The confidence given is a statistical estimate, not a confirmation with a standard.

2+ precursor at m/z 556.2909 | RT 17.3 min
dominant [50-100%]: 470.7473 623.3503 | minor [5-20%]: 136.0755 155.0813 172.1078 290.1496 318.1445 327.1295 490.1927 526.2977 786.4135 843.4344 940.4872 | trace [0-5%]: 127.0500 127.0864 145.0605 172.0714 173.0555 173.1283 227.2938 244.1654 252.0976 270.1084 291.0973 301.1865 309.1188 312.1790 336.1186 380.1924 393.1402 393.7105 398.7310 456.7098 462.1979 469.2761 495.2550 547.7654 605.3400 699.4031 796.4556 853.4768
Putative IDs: no peptide assigned
Precursor neutral mass: 1110.567 Da

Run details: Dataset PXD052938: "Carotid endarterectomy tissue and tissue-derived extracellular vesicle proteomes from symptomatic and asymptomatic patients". Species: Homo sapiens. enzyme=trypsin. Spectra were recorded on Orbitrap Exploris 480 using HCD fragmentation.